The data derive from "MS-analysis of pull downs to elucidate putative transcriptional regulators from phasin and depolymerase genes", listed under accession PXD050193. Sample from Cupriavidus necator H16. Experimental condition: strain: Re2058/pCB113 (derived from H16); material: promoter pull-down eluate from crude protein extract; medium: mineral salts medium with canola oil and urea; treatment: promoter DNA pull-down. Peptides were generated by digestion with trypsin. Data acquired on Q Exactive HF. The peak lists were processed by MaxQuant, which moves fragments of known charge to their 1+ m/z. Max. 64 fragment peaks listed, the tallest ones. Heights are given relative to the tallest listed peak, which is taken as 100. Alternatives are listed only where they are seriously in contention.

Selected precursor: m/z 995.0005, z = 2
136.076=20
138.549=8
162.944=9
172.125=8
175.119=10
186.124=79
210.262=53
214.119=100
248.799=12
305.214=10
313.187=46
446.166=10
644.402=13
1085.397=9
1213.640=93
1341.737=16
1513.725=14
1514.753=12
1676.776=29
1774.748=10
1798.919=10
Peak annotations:
imm Y: 136.076
y1+: 175.119
a2+: 186.124
b2+: 214.119
b3+: 313.187
y6+: 644.402
y11+: 1213.640
Candidate: NVVYGDGAPLEDDALATIR - probable, 90%
Elemental formula: C86H137N23O31
Calculated mass: 1987.9851 Da
Bond coverage: 5 of 18
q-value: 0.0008
Observed mass: 1987.986 Da